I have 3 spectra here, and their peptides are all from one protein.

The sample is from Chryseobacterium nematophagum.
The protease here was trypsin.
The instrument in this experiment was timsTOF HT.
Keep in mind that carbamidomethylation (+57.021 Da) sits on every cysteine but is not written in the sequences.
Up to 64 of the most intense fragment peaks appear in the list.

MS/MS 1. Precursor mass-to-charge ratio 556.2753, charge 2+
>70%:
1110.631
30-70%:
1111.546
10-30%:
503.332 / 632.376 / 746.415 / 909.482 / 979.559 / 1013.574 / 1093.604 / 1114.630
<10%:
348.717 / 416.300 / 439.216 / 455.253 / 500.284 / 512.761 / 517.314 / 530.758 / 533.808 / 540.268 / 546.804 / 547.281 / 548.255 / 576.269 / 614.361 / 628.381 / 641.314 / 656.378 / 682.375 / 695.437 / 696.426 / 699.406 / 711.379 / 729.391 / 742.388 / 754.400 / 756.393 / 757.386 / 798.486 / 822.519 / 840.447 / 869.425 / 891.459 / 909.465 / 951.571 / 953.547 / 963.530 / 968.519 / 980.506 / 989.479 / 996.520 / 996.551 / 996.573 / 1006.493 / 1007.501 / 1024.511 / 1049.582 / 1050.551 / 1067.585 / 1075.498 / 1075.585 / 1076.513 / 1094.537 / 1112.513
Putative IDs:
1) SDYNESLKR [confident]
Fragment ions: y3 416.300 | y4 503.332 | y8^2 512.761 | y5-18 614.361 | y5 632.376 | y6-17 729.391 | y6 746.415 | y7 909.482 | y8-18 1006.493 | y8 1024.511 | precursor 1111.546

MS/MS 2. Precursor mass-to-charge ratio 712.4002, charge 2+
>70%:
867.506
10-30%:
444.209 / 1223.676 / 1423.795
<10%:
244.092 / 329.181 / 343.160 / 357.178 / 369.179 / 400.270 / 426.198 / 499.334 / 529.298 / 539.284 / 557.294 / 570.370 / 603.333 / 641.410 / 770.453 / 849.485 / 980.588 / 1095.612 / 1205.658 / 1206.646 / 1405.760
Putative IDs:
1) TVQDIPEAAVKPR [confident]
Fragment ions: internal QD 244.092 | b3 329.181 | internal VQD 343.160 | internal QDI 357.178 | internal PEAA 369.179 | y3 400.270 | b4-18 426.198 | b4 444.209 | y4 499.334 | a5 529.298 | b5-18 539.284 | b5 557.294 | y5 570.370 | y11-18^2 603.333 | y6 641.410 | y7 770.453 | y8 867.506 | y9 980.588 | y10 1095.612 | y11-18 1205.658 | y11-17 1206.646 | y11 1223.676 | precursor 1423.795

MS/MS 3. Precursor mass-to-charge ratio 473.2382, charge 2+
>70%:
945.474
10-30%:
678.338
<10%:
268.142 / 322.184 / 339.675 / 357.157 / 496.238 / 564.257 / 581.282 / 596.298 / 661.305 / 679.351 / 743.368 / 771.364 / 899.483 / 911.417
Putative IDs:
1) [Gln->pyro-Glu]-QRPMQFR [confident]
Fragment ions: b2 268.142 | y2 322.184 | y5^2 339.675 | b4 496.238 | y4-17 564.257 | y4 581.282 | y5-17 661.305 | y5 678.338 | a6 743.368 | b6 771.364 | precursor 945.474

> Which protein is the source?
Gliding motility lipoprotein GldK (gldK, A0A3M7L8S6).

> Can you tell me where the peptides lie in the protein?
SDYNESLKR (295-303), QRPMQFR (306-312), TVQDIPEAAVKPR (455-467).

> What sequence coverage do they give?
Of 471 residues, they cover 29 (6%).